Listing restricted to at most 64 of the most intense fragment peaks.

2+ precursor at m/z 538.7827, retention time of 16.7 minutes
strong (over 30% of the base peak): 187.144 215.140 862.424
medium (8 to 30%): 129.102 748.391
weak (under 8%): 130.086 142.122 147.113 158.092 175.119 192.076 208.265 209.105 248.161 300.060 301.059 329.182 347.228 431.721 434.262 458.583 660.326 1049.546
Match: TINAQDSVTK
Certainty: 99%
Elemental formula: C44H77N13O18 | Monoisotopic mass: 1075.5510 Da | Bond coverage: 6 of 9 | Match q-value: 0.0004 | Protein: Actin-related protein 3 (arpC, P42528) | Residues: 255-264 | Observed mass: 1075.551 Da | Order taken from the database: T1-I2, A4-D6
Fragment matches: y1-H2O at 129.10, y1-NH3 at 130.09, y1 at 147.11, a2 at 187.14, b2 at 215.14, y2 at 248.16, b3 at 329.18, y3 at 347.23, y8++ at 431.72, y4 at 434.26, y6-NH3 at 660.33, y7 at 748.39, y8 at 862.42

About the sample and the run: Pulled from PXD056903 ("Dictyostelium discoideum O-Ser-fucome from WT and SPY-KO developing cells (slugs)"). Taxonomy: Dictyostelium discoideum. Sample details: strain: AX3; genotype: wild type; treatment: immunoprecipitation with anti-O-Ser-fucose antibody; extract: anti-FOS immunoprecipitate. The digestion used trypsin. Instrument = Q Exactive Plus; fragmentation = HCD.